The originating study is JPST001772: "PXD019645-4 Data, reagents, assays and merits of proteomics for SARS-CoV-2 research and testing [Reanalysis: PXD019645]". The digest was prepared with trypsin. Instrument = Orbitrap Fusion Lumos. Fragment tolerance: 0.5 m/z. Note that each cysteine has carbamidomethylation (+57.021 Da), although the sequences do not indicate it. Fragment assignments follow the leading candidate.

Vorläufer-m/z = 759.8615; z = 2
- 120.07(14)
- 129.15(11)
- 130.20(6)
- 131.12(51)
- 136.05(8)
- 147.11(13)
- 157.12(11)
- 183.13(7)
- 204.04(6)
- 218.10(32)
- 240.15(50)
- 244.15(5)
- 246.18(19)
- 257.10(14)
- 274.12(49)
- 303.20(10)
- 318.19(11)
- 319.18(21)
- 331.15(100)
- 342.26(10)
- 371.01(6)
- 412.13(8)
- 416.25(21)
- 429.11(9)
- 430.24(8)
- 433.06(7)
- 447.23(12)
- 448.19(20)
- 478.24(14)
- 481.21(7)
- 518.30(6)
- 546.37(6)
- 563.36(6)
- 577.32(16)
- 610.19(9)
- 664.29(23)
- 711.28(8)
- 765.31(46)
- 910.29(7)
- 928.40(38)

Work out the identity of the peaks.
147.11: y1 +K, 218.10: y2 +A, 319.18: y3 +T, 448.19: y4 +E, 577.32: y5 +E, 664.29: y6 +S, 765.31: y7 +T, 928.40: y8 +Y, 274.12: b2 +LC, 331.15: b3 +G, 129.15: y1-18, 910.29: y8-18, 257.10: b2-17, 246.18: a2, 303.20: a3, 416.25: a4, 563.36: a5, 120.07: immonium F, 136.05: immonium Y

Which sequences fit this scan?
LCGLFYTSEETAK
Probability correct: 99%

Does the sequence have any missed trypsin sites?
Count: 0.